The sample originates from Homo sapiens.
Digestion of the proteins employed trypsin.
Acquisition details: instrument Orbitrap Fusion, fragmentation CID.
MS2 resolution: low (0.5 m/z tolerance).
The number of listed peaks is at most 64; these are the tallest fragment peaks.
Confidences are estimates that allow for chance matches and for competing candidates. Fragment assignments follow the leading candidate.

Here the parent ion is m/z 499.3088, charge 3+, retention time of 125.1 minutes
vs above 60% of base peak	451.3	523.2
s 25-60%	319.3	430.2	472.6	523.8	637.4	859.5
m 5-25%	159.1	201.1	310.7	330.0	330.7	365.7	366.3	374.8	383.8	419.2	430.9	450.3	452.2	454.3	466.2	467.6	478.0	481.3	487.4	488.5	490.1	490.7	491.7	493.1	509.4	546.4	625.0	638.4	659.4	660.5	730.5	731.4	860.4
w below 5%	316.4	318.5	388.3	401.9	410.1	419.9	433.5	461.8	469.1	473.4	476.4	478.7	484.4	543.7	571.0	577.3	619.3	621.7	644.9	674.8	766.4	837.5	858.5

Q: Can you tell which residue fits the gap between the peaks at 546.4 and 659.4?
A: The gap equals 113.0 and corresponds to leucine or isoleucine (L/I), which has a residue mass of 113.1.

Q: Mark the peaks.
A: 451.3 is y_1 +K[TMTpro], 637.4 is y_2 +W, 319.3 is y_2^2, 766.4 is y_3 +E, 383.8 is y_3^2, 837.5 is y_4 +A, 419.2 is y_4^2, 546.4 is b_2 +[TMTpro]-QL, 659.4 is b_3 +I, 730.5 is b_4 +A, 365.7 is b_4^2, 859.5 is b_5 +E, 430.2 is b_5^2, 523.2 is b_6^2 +W, 159.1 is W immonium, 452.2 is y_1 isotope, 638.4 is y_2 isotope, 660.5 is b_3 isotope, 731.4 is b_4 isotope, 860.4 is b_5 isotope

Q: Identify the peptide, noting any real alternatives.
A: [TMTpro]-QLIAEWK[TMTpro] (0.99)

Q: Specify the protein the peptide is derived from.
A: Thyroid receptor-interacting protein 11 (TRIP11, Q15643), residues 1700 to 1706.